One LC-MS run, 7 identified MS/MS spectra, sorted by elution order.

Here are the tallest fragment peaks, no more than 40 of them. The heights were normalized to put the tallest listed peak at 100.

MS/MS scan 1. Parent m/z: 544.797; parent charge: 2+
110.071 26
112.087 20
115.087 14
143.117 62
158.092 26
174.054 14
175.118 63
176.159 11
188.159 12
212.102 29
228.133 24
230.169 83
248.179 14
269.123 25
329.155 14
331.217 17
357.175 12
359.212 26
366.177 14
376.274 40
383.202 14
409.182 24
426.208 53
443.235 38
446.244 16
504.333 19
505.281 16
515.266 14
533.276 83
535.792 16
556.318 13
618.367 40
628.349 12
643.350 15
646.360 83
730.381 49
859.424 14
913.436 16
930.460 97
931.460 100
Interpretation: [TMT6plex]-ESSLPNGR
Certainty: 0.99
Matched intensity: 59%
Backbone bonds with an ion: 5 of 7
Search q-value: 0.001
Source protein: Ras GTPase-activating protein nGAP (RASAL2, Q9UJF2)
Residues: 698-705
Species: Homo sapiens
Fragment ions: 175.118 y1, 443.235 y4, 556.318 y5, 643.350 y6, 730.381 y7, 359.212 b1, 446.244 b2, 533.276 b3, 646.360 b4, 158.092 y1-NH3, 329.155 y3-NH3, 426.208 y4-NH3, 515.266 b3-H2O, 628.349 b4-H2O, 331.217 a1, 505.281 a3, 618.367 a4, 535.792 precursor-H2O^2, 212.102 internal PN, 269.123 internal PNG, 112.087 imm. R-NH3, 230.169 whole tag

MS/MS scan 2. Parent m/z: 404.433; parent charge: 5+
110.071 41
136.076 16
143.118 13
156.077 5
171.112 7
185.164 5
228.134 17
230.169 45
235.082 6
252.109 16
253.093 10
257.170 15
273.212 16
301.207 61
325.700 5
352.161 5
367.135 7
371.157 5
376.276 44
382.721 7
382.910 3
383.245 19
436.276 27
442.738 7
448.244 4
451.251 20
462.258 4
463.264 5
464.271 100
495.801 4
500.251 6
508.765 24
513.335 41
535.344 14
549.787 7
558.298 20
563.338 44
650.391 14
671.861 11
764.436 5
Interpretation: [TMT6plex]-AYVIGGLVDHNHHK[TMT6plex]
Certainty: 0.99
Matched intensity: 92%
Backbone bonds with an ion: 11 of 13
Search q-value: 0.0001
Source protein: tRNA methyltransferase 10 homolog A (TRMT10A, Q8TBZ6)
Residues: 202-215
Species: Homo sapiens
Fragment ions: 376.276 y1, 513.335 y2, 257.170 y2^2, 650.391 y3, 325.700 y3^2, 764.436 y4, 382.721 y4^2, 451.251 y5^2, 508.765 y6^2, 558.298 y7^2, 671.861 y10^2, 448.244 y10^3, 301.207 b1, 464.271 b2, 563.338 b3, 442.738 y5-NH3^2, 500.251 y6-NH3^2, 549.787 y7-NH3^2, 273.212 a1, 436.276 a2, 535.344 a3, 143.118 internal IG-CO, 171.112 internal IG, 228.134 internal IGG, 252.109 internal HN, 253.093 internal DH, 352.161 internal VDH, 367.135 internal DHN, 110.071 imm. H, 136.076 imm. Y, 230.169 whole tag

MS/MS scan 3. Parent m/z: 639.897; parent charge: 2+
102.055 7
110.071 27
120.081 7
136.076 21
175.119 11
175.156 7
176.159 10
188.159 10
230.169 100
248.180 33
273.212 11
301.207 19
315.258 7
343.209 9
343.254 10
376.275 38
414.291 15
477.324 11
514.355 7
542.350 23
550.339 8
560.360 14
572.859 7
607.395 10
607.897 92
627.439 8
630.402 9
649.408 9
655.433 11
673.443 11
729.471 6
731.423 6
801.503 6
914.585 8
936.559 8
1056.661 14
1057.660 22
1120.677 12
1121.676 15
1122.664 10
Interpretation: [TMT6plex]-ALQLM[Oxidation]TK[TMT6plex]
Certainty: 0.99
Matched intensity: 56%
Backbone bonds with an ion: 6 of 6
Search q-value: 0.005
Source protein: Probable tRNA(His) guanylyltransferase (THG1L, Q9NWX6)
Residues: 79-85
Species: Homo sapiens
Fragment ions: 376.275 y1, 477.324 y2, 301.207 b1, 414.291 b2, 542.350 b3, 655.433 b4, 560.360 y3-CH4SO, 673.443 y4-CH4SO, 801.503 y5-CH4SO, 914.585 y6-CH4SO, 273.212 a1, 514.355 a3, 627.439 a4, 607.897 precursor-CH4SO^2, 230.169 whole tag

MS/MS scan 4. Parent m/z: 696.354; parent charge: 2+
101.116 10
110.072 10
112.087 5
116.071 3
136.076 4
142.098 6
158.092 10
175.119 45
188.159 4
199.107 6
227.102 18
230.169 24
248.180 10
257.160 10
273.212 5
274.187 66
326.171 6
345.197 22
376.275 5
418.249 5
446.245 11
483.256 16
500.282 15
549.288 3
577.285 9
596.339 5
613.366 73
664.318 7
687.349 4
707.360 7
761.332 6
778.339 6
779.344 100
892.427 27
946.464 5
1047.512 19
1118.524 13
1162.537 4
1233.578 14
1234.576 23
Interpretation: [TMT6plex]-DTMSDLPEVR
Certainty: 0.99
Matched intensity: 83%
Backbone bonds with an ion: 8 of 9
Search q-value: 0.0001
Source protein: DNA (cytosine-5)-methyltransferase 1 (DNMT1, P26358)
Residues: 1369-1378
Species: Homo sapiens
Fragment ions: 175.119 y1, 274.187 y2, 500.282 y4, 613.366 y5, 946.464 y8, 1047.512 y9, 345.197 b1, 446.245 b2, 577.285 b3, 664.318 b4, 779.344 b5, 892.427 b6, 1118.524 b8, 158.092 y1-NH3, 257.160 y2-NH3, 483.256 y4-NH3, 596.339 y5-NH3, 761.332 b5-H2O, 418.249 a2, 549.288 a3, 687.349 precursor-H2O^2, 199.107 internal PE-CO, 227.102 internal PE, 326.171 internal DLP, 112.087 imm. R-NH3, 230.169 whole tag

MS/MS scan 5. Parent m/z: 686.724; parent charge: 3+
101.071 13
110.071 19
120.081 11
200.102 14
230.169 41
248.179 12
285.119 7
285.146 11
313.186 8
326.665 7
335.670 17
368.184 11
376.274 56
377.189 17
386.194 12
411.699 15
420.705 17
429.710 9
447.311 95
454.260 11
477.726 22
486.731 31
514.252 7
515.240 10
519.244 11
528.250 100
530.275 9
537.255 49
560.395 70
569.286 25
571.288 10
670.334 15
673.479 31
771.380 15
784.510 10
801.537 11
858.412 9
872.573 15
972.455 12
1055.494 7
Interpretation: [TMT6plex]-SHDTTSNTLAQLLAK[TMT6plex]
Certainty: 0.99
Matched intensity: 88%
Backbone bonds with an ion: 13 of 14
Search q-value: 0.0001
Source protein: Caveolae-associated protein 3 (CAVIN3, Q969G5)
Residues: 70-84
Species: Homo sapiens
Fragment ions: 376.274 y1, 447.311 y2, 560.395 y3, 673.479 y4, 801.537 y5, 872.573 y6, 454.260 b2, 569.286 b3, 285.146 b3^2, 670.334 b4, 335.670 b4^2, 771.380 b5, 386.194 b5^2, 858.412 b6, 429.710 b6^2, 972.455 b7, 486.731 b7^2, 537.255 b8^2, 784.510 y5-NH3, 326.665 b4-H2O^2, 377.189 b5-H2O^2, 420.705 b6-H2O^2, 477.726 b7-H2O^2, 1055.494 b8-H2O, 528.250 b8-H2O^2, 200.102 internal AQ, 313.186 internal LAQ, 101.071 imm. Q, 110.071 imm. H, 230.169 whole tag

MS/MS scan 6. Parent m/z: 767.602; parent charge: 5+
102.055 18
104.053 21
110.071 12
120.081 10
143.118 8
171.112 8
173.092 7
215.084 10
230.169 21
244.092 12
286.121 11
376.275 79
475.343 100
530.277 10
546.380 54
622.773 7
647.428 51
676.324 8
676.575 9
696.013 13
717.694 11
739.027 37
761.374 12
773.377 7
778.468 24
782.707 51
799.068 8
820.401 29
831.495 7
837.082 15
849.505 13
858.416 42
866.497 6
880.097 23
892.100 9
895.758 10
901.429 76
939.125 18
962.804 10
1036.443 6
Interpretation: [TMT6plex]-GQDM[Oxidation]ETEAHQNK[TMT6plex]LEEMINELAVAMTAVK[TMT6plex]
Certainty: 0.98
Matched intensity: 83%
Backbone bonds with an ion: 17 of 27
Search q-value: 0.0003
Source protein: Transmembrane emp24 domain-containing protein 2 (TMED2, Q15363)
Residues: 118-145
Species: Homo sapiens
Fragment ions: 376.275 y1, 475.343 y2, 546.380 y3, 647.428 y4, 778.468 y5, 849.505 y6, 530.277 b3, 1036.443 b7, 622.773 b9^2, 696.013 b14^3, 739.027 b15^3, 782.707 b16^3, 820.401 b17^3, 858.416 b18^3, 901.429 b19^3, 939.125 b20^3, 962.804 b21^3, 831.495 y6-H2O, 143.118 internal AV-CO, 171.112 internal AV, 173.092 internal TA, 244.092 internal QD, 102.055 imm. E, 104.053 imm. M, 110.071 imm. H, 230.169 whole tag

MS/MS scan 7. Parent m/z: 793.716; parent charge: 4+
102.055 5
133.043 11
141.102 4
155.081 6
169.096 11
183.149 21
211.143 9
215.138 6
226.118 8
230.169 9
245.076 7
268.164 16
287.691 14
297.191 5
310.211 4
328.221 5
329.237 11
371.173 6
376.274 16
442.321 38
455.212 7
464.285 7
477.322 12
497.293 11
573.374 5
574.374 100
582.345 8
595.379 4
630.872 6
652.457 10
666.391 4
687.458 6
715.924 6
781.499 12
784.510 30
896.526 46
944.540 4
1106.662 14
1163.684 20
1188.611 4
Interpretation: [TMT6plex]-VIPLEDPLGPAVITLLLDEC[Carbamidomethyl]PLPTK[TMT6plex]
Certainty: 0.99
Matched intensity: 90%
Backbone bonds with an ion: 14 of 24
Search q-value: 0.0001
Source protein: RING finger and SPRY domain-containing protein 1 (RSPRY1, Q96DX4)
Residues: 148-172
Species: Homo sapiens
Fragment ions: 376.274 y1, 477.322 y2, 574.374 y3, 287.691 y3^2, 687.458 y4, 784.510 y5, 944.540 y6, 1188.611 y8, 329.237 b1, 442.321 b2, 652.457 b4, 781.499 b5, 896.526 b6, 1106.662 b8, 1163.684 b9, 141.102 internal PA-CO, 155.081 internal GP, 169.096 internal PA, 183.149 internal IP-CO, 211.143 internal IP, 215.138 internal IT, 226.118 internal GPA, 245.076 internal ED, 268.164 internal PLG, 310.211 internal ITL-H2O, 328.221 internal ITL, 371.173 internal C[Carbamidomethyl]PL, 455.212 internal PLED, 595.379 internal PAVITL, 102.055 imm. E, 133.043 imm. C(cam), 230.169 whole tag

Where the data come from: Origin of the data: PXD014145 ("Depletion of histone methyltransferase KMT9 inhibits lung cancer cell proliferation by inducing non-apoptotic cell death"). Sample species: Homo sapiens. Cells lysed in RapiGest/HEPES, reduced (DTT), alkylated (iodoacetamide), two-step trypsin digestion, iST desalting, TMT-10plex labelling, high-pH reversed-phase fractionation; nanoLC C18 on Q Exactive Plus, DDA top-10. The digest was prepared with trypsin. MS2 fragmentation method: HCD.